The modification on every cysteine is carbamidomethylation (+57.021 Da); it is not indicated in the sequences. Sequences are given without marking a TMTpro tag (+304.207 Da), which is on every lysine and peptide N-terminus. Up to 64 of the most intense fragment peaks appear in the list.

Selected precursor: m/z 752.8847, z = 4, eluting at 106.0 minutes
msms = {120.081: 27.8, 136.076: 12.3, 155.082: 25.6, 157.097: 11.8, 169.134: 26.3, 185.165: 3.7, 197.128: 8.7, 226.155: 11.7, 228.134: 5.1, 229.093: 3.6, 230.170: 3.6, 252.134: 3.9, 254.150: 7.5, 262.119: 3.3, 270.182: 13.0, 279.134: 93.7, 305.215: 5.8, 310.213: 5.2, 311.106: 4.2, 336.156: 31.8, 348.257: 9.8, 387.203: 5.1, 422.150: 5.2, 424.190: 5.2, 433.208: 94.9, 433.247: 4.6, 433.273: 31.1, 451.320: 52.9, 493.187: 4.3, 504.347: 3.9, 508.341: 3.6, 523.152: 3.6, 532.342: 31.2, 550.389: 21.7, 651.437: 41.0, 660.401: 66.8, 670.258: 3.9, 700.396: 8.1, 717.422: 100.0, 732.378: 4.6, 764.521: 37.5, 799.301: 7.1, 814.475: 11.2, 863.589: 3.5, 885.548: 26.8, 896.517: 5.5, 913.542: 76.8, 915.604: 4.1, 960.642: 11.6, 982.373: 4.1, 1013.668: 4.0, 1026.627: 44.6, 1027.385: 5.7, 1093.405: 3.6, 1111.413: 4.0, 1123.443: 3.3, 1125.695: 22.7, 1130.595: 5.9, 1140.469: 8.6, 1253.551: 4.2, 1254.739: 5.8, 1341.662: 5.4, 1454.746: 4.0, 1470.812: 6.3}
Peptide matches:
  QVQGPVLVEDTCLCFNALGGLPGPY: 99%
Formula: C128[13C]7H211N31[15N]2O40S2
Theoretical neutral mass: 3007.5108 Da
Explained intensity: 71%
Source protein: Inosine triphosphate pyrophosphatase (Itpa, D3ZW55)
Residues: 63-87
Neutral mass: 3007.510 Da
Peptide ends: one end was not made by the enzyme
Residues the ladder does not order: D10-T11, C12-L21, P24-Y25
Assigned peaks: 120.081: immonium F; 136.076: immonium Y; 155.082: internal GP; 169.134: internal PV-CO; 197.128: internal PV; 228.134: internal VQ; 252.134: internal PGP; 254.150: internal GPV; 262.119: internal FN; 279.134: y_2; 305.215: cleaved tag; 310.213: internal PVL; 336.156: y_3; 422.150: internal CFN; 433.208: y_4; 433.273: b_1; 493.187: internal CFNA; 504.347: a_2; 532.342: b_2; 660.401: b_3; 700.396: b_4-NH3; 717.422: b_4; 814.475: b_5; 885.548: a_6; 896.517: b_6-NH3; 913.542: b_6; 1026.627: b_7; 1125.695: b_8; 1254.739: b_9; 1470.812: b_11

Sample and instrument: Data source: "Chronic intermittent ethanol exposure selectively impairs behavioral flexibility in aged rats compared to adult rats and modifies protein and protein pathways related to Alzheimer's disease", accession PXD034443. Sample organism: Rattus norvegicus. The sample: material: hippocampus; time: aged (70 weeks old at start); tmt mix: ethanol gavage and water gavage rats; fraction: 2. The enzyme used for digestion was trypsin. Mass spectrometer used: Q Exactive HF.